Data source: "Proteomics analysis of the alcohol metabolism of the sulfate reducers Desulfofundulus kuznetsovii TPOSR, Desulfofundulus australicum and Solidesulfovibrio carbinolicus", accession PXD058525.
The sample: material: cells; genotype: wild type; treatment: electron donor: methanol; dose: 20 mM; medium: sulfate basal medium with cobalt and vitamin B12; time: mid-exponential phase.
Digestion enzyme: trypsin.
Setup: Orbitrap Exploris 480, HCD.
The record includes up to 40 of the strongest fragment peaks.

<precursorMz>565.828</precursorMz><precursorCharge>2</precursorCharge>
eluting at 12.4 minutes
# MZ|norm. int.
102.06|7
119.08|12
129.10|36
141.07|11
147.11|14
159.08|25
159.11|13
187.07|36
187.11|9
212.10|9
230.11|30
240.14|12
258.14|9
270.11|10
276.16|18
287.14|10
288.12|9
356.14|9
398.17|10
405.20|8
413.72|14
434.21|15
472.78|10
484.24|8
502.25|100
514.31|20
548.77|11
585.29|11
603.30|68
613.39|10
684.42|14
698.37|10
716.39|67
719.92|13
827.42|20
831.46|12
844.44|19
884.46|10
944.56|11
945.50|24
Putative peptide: SVLTDKATAPK
Estimated confidence: high, 90%
Intensity explained: 15%
Backbone bonds with an ion: 3 of 10
From protein: tRNA (N6-threonylcarbamoyladenosine(37)-N6)-methyltransferase TrmO (tsaA, A0A4P6HJC3)
Order not fixed by the main ion series: S1-V2, T4-P10
Assigned peaks: 129.10 y1-H2O; 147.11 y1; 159.11 a2; 187.11 b2; 472.78 y9^2; 698.37 b7-NH3; 831.46 y8; 944.56 y9
Likely co-fragmented peptide: GETQLTPEEK (2+), giving 187.07 b2; 276.16 y2; 288.12 b3; 502.25 y4; 603.30 y5; 716.39 y6; 844.44 y7; 945.50 y8